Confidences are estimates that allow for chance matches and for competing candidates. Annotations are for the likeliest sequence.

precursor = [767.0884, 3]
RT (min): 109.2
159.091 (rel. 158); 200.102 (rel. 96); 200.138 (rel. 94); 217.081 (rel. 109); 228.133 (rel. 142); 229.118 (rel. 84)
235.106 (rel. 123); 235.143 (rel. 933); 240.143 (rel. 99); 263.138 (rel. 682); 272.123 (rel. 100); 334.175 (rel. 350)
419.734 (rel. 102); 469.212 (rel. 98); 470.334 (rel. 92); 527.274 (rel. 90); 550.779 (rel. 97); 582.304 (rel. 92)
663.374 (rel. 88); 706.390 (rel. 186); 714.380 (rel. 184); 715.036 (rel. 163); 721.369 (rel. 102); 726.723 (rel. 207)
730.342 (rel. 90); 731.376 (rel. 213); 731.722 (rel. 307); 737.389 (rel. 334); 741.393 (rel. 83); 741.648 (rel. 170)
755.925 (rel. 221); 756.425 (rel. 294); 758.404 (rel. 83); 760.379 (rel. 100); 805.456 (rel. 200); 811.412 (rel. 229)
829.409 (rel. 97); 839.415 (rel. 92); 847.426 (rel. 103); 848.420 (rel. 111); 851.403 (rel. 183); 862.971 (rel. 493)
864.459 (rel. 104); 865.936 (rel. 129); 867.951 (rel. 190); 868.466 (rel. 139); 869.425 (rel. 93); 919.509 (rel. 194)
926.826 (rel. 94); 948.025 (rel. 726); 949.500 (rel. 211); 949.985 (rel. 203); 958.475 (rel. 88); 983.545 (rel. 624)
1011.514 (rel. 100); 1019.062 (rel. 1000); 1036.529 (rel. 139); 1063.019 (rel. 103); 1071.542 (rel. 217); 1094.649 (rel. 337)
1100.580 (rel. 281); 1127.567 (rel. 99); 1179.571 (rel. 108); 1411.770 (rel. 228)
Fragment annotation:
int AAG 200.102
int LD 229.118
int YA 235.106
a(2) 235.143
b(2) 263.138
b(3) 334.175
y(4) 470.334
y(13)^2 706.390
y(14)^2 755.925
y(7) 756.425
y(15)^2 805.456
y(16)^2 862.971
y(17)^2 919.509
y(18)^2 948.025
y(19)^2 983.545
y(20)^2 1019.062
y(10) 1094.649
y(13) 1411.770
Best hit: VYAAGLDVVSTEPIKGDNPLLK - 0.99
Mods: none
Elemental formula: C104H171N25O33
Monoisotopic mass: 2298.2471 Da
Precursor mass error: -1.6 ppm
Share of listed intensity explained: 52%
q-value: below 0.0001
Residues the ladder does not order: V1-Y2, S10-E12, P13-K15, G16-N18, P19-K22

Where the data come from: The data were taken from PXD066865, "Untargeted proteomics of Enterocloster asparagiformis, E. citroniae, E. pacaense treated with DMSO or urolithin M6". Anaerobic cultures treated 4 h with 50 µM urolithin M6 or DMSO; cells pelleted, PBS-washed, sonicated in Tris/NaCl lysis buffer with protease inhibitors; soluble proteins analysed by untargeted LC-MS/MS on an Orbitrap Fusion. Sample conditions: material: cell lysate; treatment: vehicle (DMSO); time: 4 h. Protease used: trypsin. The instrument was Orbitrap Fusion.